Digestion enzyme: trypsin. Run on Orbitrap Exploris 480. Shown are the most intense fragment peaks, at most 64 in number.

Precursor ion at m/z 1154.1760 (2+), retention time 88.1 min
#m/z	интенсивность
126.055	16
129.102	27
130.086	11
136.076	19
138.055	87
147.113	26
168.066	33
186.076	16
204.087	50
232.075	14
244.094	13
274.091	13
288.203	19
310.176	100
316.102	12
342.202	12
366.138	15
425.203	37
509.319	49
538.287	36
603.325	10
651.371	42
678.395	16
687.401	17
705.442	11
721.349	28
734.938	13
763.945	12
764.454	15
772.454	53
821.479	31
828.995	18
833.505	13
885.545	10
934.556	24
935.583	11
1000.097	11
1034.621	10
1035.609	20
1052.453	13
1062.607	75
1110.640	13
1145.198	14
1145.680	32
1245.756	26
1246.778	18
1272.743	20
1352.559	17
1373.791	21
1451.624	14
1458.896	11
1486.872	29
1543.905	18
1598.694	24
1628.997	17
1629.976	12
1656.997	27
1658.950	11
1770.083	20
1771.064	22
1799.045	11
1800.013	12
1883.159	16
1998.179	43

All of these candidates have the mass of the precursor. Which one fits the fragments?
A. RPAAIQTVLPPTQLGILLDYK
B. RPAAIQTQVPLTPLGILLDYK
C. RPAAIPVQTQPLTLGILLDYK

C fits best.

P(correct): 99%
Marked peaks: y1 at 147.113, y2 at 310.176, y3 at 425.203, y4 at 538.287, y5 at 651.371, y6 at 764.454, y7 at 821.479, y9 at 1035.609, y11 at 1245.756, y16 at 1799.045, b5 at 509.319, b7 at 705.442, b8 at 833.505, b9 at 934.556, b10 at 1062.607, b12 at 1272.743, b13 at 1373.791, b13 2+ at 687.401, b14 at 1486.872, b15 at 1543.905, b15 2+ at 772.454, b16 at 1656.997, b16 2+ at 828.995, b17 at 1770.083, b17 2+ at 885.545, b18 at 1883.159, b19 at 1998.179, y1-H2O at 129.102, y1-NH3 at 130.086, b13-H2O 2+ at 678.395, b14-H2O 2+ at 734.938, b15-NH3 2+ at 763.945, a16 at 1628.997, internal LLD at 342.202, imm(Y) at 136.076